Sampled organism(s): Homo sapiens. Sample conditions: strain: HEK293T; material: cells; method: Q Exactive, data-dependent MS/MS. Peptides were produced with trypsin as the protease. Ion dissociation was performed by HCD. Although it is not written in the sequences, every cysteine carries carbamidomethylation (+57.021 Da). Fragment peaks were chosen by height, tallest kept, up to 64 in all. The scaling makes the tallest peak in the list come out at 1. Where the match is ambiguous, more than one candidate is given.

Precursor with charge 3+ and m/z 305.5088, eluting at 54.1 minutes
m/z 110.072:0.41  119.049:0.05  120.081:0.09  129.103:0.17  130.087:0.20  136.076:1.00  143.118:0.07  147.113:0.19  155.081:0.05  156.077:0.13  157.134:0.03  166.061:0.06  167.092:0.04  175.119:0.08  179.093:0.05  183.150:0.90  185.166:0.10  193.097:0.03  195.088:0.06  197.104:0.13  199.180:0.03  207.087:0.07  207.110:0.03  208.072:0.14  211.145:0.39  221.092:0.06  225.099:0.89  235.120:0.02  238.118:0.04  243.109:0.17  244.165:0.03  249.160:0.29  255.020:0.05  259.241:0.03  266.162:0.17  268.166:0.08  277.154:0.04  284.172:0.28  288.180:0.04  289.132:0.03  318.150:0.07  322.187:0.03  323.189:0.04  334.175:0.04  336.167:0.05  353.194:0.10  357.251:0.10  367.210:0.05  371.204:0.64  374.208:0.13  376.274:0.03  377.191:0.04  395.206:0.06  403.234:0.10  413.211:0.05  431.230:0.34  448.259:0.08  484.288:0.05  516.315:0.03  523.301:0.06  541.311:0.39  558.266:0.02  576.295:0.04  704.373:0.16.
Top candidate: PLYGISHK
Confidence in the match: almost certain, 99%
Formula: C43H67N11O11
Calculated monoisotopic mass: 913.5022 Da
Mass error: +2.6 ppm
Matched intensity: 77%
Backbone bonds with an ion: 6 of 7
Source protein: BEN domain-containing protein 3 (BEND3, Q5T5X7)
Protein positions: 130-137
Species: Homo sapiens
Observed mass: 913.505 Da
Order not shown by the fragments: P1-L2
Identified fragments: imm H 110.07, y(1)-H2O 129.10, y(1)-NH3 130.09, imm Y 136.08, y(1) 147.11, a(2) 183.15, YG-CO internal 193.10, SH-CO internal 197.10, SH-H2O internal 207.09, b(2) 211.15, YG internal 221.09, SH internal 225.10, LY-CO internal 249.16, y(2)-H2O 266.16, LY internal 277.15, y(2) 284.17, LYG internal 334.18, y(3)-H2O 353.19, y(3) 371.20, b(3) 374.21, GISH internal 395.21, a(4) 403.23, b(4) 431.23, y(4) 484.29, y(5)-H2O 523.30, y(5) 541.31, y(6) 704.37